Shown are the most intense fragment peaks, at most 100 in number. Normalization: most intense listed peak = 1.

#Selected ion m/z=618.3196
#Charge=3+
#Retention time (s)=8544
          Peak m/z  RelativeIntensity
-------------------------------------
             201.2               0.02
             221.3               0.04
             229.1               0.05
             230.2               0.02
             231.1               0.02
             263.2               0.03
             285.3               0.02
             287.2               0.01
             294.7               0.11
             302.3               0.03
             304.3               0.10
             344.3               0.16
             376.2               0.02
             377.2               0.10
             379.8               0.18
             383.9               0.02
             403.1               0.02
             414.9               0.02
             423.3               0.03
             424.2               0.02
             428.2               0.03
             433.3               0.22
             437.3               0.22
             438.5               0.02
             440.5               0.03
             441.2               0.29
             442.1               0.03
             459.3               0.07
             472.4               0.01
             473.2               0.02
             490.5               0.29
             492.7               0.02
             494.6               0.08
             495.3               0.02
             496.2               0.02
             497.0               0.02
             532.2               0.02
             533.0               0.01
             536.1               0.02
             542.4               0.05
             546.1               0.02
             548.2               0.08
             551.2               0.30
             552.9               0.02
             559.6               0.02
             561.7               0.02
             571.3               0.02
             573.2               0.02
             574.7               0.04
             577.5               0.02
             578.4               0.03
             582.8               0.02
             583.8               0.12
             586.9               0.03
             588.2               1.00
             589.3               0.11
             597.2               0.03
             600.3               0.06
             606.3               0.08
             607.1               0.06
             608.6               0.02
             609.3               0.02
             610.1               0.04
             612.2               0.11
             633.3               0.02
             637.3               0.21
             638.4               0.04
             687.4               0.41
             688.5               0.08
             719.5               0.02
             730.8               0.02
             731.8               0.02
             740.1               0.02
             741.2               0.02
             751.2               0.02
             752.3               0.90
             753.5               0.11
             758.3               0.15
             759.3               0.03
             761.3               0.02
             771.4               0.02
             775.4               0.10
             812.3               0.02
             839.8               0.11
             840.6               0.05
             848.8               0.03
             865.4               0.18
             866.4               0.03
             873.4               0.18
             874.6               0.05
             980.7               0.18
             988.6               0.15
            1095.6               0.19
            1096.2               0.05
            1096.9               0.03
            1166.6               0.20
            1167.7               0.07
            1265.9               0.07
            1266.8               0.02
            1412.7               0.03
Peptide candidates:
- (tmt)-FIFDLDDAVFHER (very high, 99%)
Mods: a TMT 6/10/11-plex tag on the N-terminus
Chemical formula: C84[13C]4H126N19[15N]O24
Theoretical neutral mass: 1851.9358 Da
Bonds covered: 11 of 12
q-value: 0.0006
From protein: Uncharacterized protein (PAPYR_8206, A0ABQ8UGW3)
Position in protein: 425-437
Species: Paratrimastix pyriformis
Measured neutral mass: 1851.937 Da
Residues the ladder does not order: I2-F3
Peak labels: 588.2 = y4, 752.3 = b4, 687.4 = y5, 551.2 = y9++, 490.5 = b2 or b6++, 441.2 = y3, 437.3 = y7++, 433.3 = b5++, 637.3 = b3, 1166.6 = b8, 1095.6 = b7, 980.7 = b6, 379.8 = y6++, 865.4 = b5, 873.4 = y7, 344.3 = y5++, 988.6 = y8, 758.3 = y6, 583.8 = b8++, 589.3 = y4 isotope, 839.8 = b12++, 294.7 = y4++, 753.5 = b4 isotope, 377.2 = b1, 304.3 = y2, 775.4 = b11++, 688.5 = y5 isotope, 548.2 = b7++, 494.6 = y8++, 1167.7 = b8 isotope, 1265.9 = b9, 874.6 = y7 isotope, 221.3 = y3++, 638.4 = b3 isotope, 866.4 = b5 isotope, 1412.7 = b10, 759.3 = y6 isotope, 442.1 = y3 isotope, 571.3 = y4-NH3, 633.3 = b9++, 1266.8 = b9 isotope

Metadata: Organism: Paratrimastix pyriformis. The sample: material: cells; tmt channels: differential centrifugation subcellular fractions (LOPIT). Digestion: trypsin. Which instrument and fragmentation? Orbitrap Fusion and CID. Fragment m/z values are accurate only to about 0.5.